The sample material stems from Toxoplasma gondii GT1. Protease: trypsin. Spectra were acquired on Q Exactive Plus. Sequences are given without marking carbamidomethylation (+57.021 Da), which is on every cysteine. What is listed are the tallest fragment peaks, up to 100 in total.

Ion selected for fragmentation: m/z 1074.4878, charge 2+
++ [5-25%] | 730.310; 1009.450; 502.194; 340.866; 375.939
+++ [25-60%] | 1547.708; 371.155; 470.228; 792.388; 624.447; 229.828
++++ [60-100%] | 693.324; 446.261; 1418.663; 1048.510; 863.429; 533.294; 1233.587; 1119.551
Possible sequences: {"MPTGDVEGQNAGQAVCSPTTK": "very high"}
Modified residues: only the fixed ones
Formula: C86H142N26O34S2
Mass error: -0.6 ppm
Protein's organism: Toxoplasma gondii
Observed mass: 2146.961 Da
Order taken from the database: M1-D5, G8-Q9, G12-Q13, P18-K21
Ions assigned:
- 371.155: internal PTGD
- 446.261: y4+
- 470.228: internal PTGDV
- 502.194: b5+
- 533.294: y5+
- 693.324: y6+
- 730.310: b7+
- 792.388: y7+
- 863.429: y8+
- 1048.510: y10+
- 1119.551: y11+
- 1233.587: y12+
- 1418.663: y14+
- 1547.708: y15+